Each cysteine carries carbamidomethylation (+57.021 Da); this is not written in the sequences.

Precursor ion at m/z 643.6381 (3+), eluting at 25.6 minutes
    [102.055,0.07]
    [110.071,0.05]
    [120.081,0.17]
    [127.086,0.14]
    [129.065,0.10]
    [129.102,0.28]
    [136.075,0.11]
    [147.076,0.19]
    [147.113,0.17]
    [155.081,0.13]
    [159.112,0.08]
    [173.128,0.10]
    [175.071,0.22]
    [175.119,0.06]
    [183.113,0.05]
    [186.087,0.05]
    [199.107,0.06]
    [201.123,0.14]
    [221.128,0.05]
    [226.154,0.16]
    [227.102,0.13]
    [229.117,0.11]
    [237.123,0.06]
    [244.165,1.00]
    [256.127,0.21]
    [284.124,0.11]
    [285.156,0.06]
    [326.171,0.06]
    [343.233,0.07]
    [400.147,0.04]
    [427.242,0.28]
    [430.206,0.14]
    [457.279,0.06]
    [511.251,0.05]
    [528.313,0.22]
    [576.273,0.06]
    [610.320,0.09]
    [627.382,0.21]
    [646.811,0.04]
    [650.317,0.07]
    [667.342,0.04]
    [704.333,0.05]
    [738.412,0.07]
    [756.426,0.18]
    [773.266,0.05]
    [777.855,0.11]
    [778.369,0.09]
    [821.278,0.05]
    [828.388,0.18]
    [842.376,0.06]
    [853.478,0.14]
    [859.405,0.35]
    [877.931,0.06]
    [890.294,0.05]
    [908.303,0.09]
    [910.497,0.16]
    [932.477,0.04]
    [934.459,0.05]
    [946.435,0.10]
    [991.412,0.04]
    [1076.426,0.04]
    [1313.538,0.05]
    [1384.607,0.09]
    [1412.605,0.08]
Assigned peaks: immonium E = 102.055 | immonium F = 120.081 | internal GP-CO = 127.086 | y1-H2O = 129.102 | a2 = 147.076 | y1 = 147.113 | internal GP = 155.081 | internal VT-CO = 173.128 | b2 = 175.071 | internal VT-H2O = 183.113 | internal AN = 186.087 | internal PE-CO = 199.107 | internal VT = 201.123 | y2-H2O = 226.154 | internal PE = 227.102 | internal EV = 229.117 | y2 = 244.165 | b3-H2O = 256.127 | internal GPE = 284.124 | internal VAN = 285.156 | internal PEV = 326.171 | y3 = 343.233 | y8++ = 427.242 | y4 = 457.279 | internal PEVAN = 511.251 | y5 = 528.313 | internal PEVANV = 610.320 | y6 = 627.382 | y13++ = 704.333 | y7-H2O = 738.412 | y7 = 756.426 | y15++ = 828.388 | y8 = 853.478 | y16++ = 877.931 | y9 = 910.497 | b10 = 1076.426
Possible identities:
1. SSVTFDCSLGPEVANVPK + a sodium ion in place of a proton (+21.982 Da) (site open), strong, 90%

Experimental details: Digested with trypsin. Instrument = Orbitrap Exploris 480.